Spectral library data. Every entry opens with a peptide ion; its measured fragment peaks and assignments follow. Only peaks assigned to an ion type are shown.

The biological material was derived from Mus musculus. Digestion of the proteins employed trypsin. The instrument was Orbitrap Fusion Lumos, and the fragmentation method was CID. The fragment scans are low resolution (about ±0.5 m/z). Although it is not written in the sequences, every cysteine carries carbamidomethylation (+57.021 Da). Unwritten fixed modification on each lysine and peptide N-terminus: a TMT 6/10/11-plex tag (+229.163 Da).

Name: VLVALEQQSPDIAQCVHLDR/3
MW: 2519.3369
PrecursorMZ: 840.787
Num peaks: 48
290.2 6 y2
301.3 4 a1
329.2 7 b1
403.2 13 y3
427.8 11 b6 2+
464.2 4 y7 2+
499.7 7 y8 2+
540.2 49 y4
556.4 41 y14 3+ or y9 2+
599.6 51 y15 3+
612.3 56 b4
613.4 24 b4 iso1
639.3 11 y5
662.5 100 y11 2+
705.3 3 b11 2+
706.1 50 y12 2+
725.4 57 b5
726.4 25 b5 iso1
762.1 6 b12 2+
770.2 9 y13 2+
799.3 24 y6
800.4 13 y6 iso1
854.5 49 b6
855.5 32 b6 iso1
910.4 5 y7-NH3
927.4 23 y7
928.3 15 y7 iso1
941.6 9 b15 2+
955.1 6 y16 2+
982.5 25 b7
983.6 18 b7 iso1
991.2 4 b16 2+
998.4 37 y8
999.4 30 y8 iso1
1059.9 34 b17 2+
1110.6 25 b8
1111.6 30 y9
1112.6 9 y9 iso1
1179.6 6 b9-H2O
1180.6 10 b9-NH3
1197.7 45 b9
1226.6 6 y10
1227.6 4 y10 iso1
1323.6 48 y11
1409.8 8 b11
1410.7 26 y12
1522.9 6 b12
1524.0 7 b12 iso1
Est. probability: 99%

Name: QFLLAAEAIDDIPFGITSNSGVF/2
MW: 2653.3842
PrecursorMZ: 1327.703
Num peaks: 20
618.3 5 b3
711.3 5 y7
731.5 7 b4
802.3 4 b5
873.4 7 b6
874.4 3 b6 iso1
1002.5 8 b7
1125.4 88 y11
1186.6 21 b9
1238.6 5 y12
1301.6 9 b10
1302.7 6 b10 iso1
1416.8 9 b11
1417.7 6 b11 iso1
1468.7 19 y14
1529.8 100 b12
1581.7 3 y15
1652.7 3 y16
1773.8 5 b14
1781.8 3 y17
Est. probability: 99%

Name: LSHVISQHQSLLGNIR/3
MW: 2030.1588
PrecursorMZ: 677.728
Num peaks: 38
284.2 10 b3 2+
333.6 21 b4 2+
390.2 12 b5 2+
459.2 30 y4
488.9 23 y13 3+ or b7-H2O 2+
497.7 17 b7 2+
519.3 47 y9 2+
566.2 47 b8 2+
572.3 32 y5
626.9 39 y11 2+
630.4 89 b9 2+
638.3 13 a4
666.4 45 b4
671.9 52 parent-H2O 3+
685.3 17 y6
721.3 31 b11-H2O 2+
730.4 20 b11 2+
772.4 100 y7
773.3 12 y7 iso1
779.4 37 b5
787.1 25 b12 2+
836.0 17 y15-H2O 2+
848.5 10 b6-H2O
866.4 8 b6
872.7 11 b14 2+
883.4 11 y8-NH3
900.4 73 y8
901.6 12 y8 iso1
928.9 12 b15 2+
976.5 13 b7-H2O
994.5 31 b7
995.5 8 b7 iso1
1037.5 33 y9
1038.5 9 y9 iso1
1131.6 6 b8
1165.6 7 y10
1252.7 8 y11
1365.7 5 y12
Est. probability: 99%